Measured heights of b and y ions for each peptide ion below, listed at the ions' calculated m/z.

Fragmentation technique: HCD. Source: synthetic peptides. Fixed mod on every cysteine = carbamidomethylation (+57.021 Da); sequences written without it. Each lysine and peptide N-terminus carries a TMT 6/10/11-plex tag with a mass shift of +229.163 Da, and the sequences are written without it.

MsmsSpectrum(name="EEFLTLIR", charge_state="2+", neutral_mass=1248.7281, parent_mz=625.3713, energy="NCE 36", peaks=[(175.119, 100, "y1"), (288.203, 7, "y2"), (359.213, 21, "b1"), (401.287, 5, "y3"), (488.255, 26, "b2"), (502.335, 9, "y4"), (615.419, 9, "y5"), (635.324, 42, "b3"), (748.408, 42, "b4"), (762.487, 26, "y6"), (849.456, 79, "b5"), (891.530, 27, "y7"), (962.540, 45, "b6"), (1075.624, 16, "b7")])

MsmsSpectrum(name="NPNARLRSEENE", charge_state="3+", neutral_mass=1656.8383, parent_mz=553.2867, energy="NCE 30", peaks=[(148.060, 64, "y1"), (262.103, 50, "y2"), (344.213, 64, "b1"), (391.727, 79, "b5(2+)"), (526.320, 29, "b7(2+)"), (552.276, 29, "y9(2+)"), (555.309, 43, "b3"), (626.346, 100, "b4"), (657.823, 50, "y11(2+)"), (698.878, 36, "b10(2+)"), (876.406, 21, "y7")])

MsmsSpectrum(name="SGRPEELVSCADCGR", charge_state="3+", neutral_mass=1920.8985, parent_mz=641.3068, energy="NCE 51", peaks=[(175.119, 59, "y1"), (232.140, 13, "y2"), (265.666, 6, "b3(2+)"), (317.202, 19, "b1"), (374.224, 14, "b2"), (378.714, 22, "b5(2+)"), (392.171, 100, "y3"), (443.235, 48, "b6(2+)"), (499.777, 22, "b7(2+)"), (507.198, 8, "y4"), (530.325, 4, "b3"), (549.311, 8, "b8(2+)"), (578.235, 8, "y5"), (592.827, 7, "b9(2+)"), (738.266, 5, "y6"), (825.298, 17, "y7"), (885.463, 9, "b6"), (924.366, 7, "y8"), (998.547, 5, "b7"), (1037.450, 4, "y9"), (1392.588, 3, "y12")])

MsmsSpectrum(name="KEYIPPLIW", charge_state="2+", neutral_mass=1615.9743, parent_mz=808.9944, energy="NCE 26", peaks=[(205.097, 3, "y1"), (318.181, 6, "y2"), (496.813, 17, "b4(2+)"), (528.318, 2, "y4"), (545.339, 17, "b5(2+)"), (587.428, 1, "b1"), (593.865, 4, "b6(2+)"), (625.371, 56, "y5"), (650.407, 65, "b7(2+)"), (706.950, 100, "b8(2+)"), (716.471, 2, "b2"), (879.534, 10, "b3"), (992.618, 75, "b4"), (1089.671, 1, "b5"), (1299.808, 10, "b7"), (1412.892, 3, "b8")])

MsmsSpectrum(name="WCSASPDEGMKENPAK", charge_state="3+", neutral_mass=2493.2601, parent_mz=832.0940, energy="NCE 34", peaks=[(376.276, 100, "y1"), (416.250, 51, "b1"), (447.313, 15, "y2"), (544.366, 100, "y3"), (572.858, 12, "y6(2+)"), (576.280, 34, "b2"), (658.409, 40, "y4"), (663.312, 37, "b3"), (666.889, 22, "y8(2+)"), (731.410, 34, "y9(2+)"), (734.349, 48, "b4"), (787.451, 22, "y5"), (821.381, 55, "b5"), (837.450, 26, "y11(2+)"), (854.415, 10, "b11(2+)"), (880.966, 9, "y12(2+)"), (916.485, 8, "y13(2+)"), (918.937, 12, "b12(2+)"), (960.001, 6, "y14(2+)"), (975.958, 22, "b13(2+)"), (1033.461, 46, "b7"), (1040.016, 15, "y15(2+)"), (1060.003, 5, "b15(2+)"), (1144.709, 5, "y6"), (1162.504, 12, "b8"), (1219.525, 14, "b9"), (1332.771, 7, "y8"), (1350.566, 8, "b10"), (1673.893, 7, "y11")])

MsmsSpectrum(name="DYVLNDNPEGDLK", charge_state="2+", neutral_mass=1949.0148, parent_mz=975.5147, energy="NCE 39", peaks=[(345.197, 83, "b1"), (376.276, 60, "y1"), (489.360, 98, "y2"), (508.260, 100, "b2"), (604.387, 11, "y3"), (607.329, 87, "b3"), (661.408, 32, "y4"), (720.413, 39, "b4"), (790.451, 6, "y5"), (834.456, 19, "b5"), (887.504, 53, "y6"), (949.483, 60, "b6"), (1001.547, 23, "y7"), (1063.526, 18, "b7"), (1116.573, 8, "y8"), (1230.616, 12, "y9"), (1343.700, 11, "y10"), (1461.670, 11, "b11")])